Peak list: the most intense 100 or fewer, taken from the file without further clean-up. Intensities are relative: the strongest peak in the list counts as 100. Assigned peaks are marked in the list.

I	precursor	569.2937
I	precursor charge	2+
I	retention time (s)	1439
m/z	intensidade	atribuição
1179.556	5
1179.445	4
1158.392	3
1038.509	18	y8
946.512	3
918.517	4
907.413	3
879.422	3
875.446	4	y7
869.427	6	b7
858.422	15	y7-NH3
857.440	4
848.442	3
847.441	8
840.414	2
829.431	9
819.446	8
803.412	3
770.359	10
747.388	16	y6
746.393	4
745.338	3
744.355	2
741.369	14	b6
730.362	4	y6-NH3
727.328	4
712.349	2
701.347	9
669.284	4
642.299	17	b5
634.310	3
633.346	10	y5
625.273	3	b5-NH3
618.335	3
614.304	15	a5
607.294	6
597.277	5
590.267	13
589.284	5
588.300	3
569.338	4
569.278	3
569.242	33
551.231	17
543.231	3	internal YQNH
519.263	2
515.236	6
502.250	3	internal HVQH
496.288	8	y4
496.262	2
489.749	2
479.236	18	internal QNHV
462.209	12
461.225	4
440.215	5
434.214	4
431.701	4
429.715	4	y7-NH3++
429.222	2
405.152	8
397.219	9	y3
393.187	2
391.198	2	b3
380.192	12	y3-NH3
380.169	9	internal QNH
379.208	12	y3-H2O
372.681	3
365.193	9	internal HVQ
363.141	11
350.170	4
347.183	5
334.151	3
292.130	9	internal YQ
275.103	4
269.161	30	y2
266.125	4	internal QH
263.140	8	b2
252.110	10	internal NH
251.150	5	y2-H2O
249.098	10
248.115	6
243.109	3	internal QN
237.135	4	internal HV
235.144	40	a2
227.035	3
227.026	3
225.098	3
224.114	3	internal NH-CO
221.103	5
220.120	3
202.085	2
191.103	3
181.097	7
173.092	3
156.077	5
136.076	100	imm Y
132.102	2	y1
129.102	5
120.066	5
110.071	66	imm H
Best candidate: VYQNHVQHL (almost certain)
Mods: none; Formula: C51H76N16O14; Calculated mass: 1136.5727 Da; Intensity explained: 59%; Backbone bonds with an ion: 8 of 8; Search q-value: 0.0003; From protein: Rho GTPase-activating protein 5 (ARHGAP5, Q13017); Residues: 413-421; Measured neutral mass: 1136.573 Da

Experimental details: The sample under study is from Homo sapiens. The sample: material: lung tumor tissue; clinical group: non-small cell lung carcinoma; extract: MHC class I immunoprecipitation (W6/32), eluted peptides. Enzyme field: none; sample not digested. MS/MS acquired on orbitrap.